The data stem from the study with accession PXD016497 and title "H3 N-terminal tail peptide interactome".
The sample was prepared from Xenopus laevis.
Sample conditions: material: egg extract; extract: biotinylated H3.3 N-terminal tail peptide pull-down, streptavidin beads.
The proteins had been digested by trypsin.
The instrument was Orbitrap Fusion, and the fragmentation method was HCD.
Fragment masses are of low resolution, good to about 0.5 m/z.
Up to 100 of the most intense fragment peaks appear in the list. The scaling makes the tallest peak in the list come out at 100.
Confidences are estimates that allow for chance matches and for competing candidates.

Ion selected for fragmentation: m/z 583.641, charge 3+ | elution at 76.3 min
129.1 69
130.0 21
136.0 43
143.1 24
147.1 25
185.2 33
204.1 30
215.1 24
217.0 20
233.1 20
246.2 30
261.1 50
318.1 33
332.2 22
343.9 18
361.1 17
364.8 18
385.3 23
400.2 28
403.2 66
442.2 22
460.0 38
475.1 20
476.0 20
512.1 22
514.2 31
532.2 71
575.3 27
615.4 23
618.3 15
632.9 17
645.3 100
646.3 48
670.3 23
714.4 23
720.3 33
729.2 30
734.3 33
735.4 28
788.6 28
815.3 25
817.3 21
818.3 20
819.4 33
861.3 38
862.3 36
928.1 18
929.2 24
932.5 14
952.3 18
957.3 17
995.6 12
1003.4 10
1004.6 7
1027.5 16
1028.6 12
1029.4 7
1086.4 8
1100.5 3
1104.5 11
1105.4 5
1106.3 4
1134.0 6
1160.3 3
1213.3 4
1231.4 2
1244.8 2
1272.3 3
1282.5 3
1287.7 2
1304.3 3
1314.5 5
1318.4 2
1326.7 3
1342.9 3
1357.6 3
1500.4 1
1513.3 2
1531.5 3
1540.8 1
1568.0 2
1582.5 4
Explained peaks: 147.1 y(1)+ +K, 204.1 y(2)+ +G, 261.1 y(3)+ +G, 332.2 y(4)+ +A, 403.2 y(5)+ +A, 532.2 y(6)+ +E, 861.3 y(9)+ +SEI, 932.5 y(10)+ +A, 1003.4 y(11)+ +A, 185.2 b(4)++, 817.3 b(8)+, 129.1 y(1)-H2O+, 514.2 y(6)-H2O+, 645.3 y(7)+ or b(6)+, 1086.4 b(11)-H2O+ or y(12)-H2O+, 1104.5 y(12)+ or b(11)+, 136.0 Imm-Y, 1004.6 y(11)+ isotope
Rank 1: LPGTIYTAASEIEAAGGK
P(correct): 0.99
Elemental formula: C77H125N19O27 | Theoretical neutral mass: 1747.8992 Da | Intensity explained: 38% | From protein: Hydroxysteroid dehydrogenase-like protein 2 (hsdl2, Q6PAY8) | Protein's organism: Xenopus laevis | Observed mass: 1747.901 Da